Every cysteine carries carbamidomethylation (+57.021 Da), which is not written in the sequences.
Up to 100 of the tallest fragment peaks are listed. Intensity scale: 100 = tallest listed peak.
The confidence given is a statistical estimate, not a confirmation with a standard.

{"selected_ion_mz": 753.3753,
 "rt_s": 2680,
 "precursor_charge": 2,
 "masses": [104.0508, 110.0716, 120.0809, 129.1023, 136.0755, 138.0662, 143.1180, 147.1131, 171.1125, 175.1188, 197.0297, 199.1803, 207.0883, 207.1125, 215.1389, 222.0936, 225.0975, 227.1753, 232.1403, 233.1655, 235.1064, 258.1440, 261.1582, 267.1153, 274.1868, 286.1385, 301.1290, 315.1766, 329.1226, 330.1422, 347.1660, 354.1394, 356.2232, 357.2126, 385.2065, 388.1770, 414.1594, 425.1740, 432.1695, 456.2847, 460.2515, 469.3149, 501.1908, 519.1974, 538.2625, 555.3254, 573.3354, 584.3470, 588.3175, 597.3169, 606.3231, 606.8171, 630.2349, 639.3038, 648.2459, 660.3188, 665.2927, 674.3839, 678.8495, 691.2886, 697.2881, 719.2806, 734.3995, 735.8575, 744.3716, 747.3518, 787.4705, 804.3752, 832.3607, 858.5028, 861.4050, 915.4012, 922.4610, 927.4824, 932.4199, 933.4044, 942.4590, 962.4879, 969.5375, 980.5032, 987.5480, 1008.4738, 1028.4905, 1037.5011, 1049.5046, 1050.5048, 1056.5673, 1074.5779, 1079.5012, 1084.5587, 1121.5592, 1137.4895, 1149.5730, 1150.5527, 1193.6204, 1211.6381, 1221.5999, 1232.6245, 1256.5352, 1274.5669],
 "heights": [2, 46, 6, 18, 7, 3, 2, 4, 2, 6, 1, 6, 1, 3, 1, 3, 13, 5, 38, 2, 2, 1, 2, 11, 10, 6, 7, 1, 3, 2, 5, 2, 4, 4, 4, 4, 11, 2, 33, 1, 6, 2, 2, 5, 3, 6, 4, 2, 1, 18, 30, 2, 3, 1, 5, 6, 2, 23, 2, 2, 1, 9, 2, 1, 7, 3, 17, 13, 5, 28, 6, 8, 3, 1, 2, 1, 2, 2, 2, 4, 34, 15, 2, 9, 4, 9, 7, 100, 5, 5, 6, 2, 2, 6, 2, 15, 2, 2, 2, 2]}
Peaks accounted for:
175.1188	y1 +R
232.1403	y2 +G
347.1660	y3 +D
460.2515	y4 +L
573.3354	y5 +L
674.3839	y6 +T
787.4705	y7 +I
858.5028	y8 +A
987.5480	y9 +E
1074.5779	y10 +S
1211.6381	y11 +H
606.3231	y11²⁺
432.1695	b3 +MYH
519.1974	b4 +S
648.2459	b5 +E
719.2806	b6 +A
832.3607	b7 +I
933.4044	b8 +T
330.1422	y3-NH3
555.3254	y5-H2O
969.5375	y9-H2O
1056.5673	y10-H2O
1193.6204	y11-H2O
597.3169	y11-H2O²⁺
678.8495	y12-H2O²⁺
414.1594	b3-H2O
501.1908	b4-H2O
630.2349	b5-H2O
915.4012	b8-H2O
1028.4905	b9-H2O
267.1153	a2
691.2886	a6
804.3752	a7
744.3716	precursor-H2O²⁺
199.1803	int. LL-CO
207.0883	int. HS-H2O
215.1389	int. IT
225.0975	int. HS
227.1753	int. LL
286.1385	int. LDG
301.1290	int. YH
354.1394	int. HSE
104.0508	immonium M
110.0716	immonium H
136.0755	immonium Y
Top hit: MYHSEAITLLDGR [secure, 99%]
Mass error: +1.1 ppm
Intensity explained: 74%
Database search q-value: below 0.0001
Protein match: WSC domain-containing protein (SMACR_04850, A0A8S8ZXU5)
Location: 733-745
Taxon: Sordaria macrospora
Observed mass: 1504.736 Da

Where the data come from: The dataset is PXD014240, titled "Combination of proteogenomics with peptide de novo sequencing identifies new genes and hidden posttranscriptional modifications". Sample organism: Sordaria macrospora. Sample details: strain: R19027 (wild type); genotype: wild type; genome: PRJNA391581; material: mycelium; time: 7 days; medium: BMM liquid medium; method: trypsin digestion, pH 8. Protease for the digest: trypsin.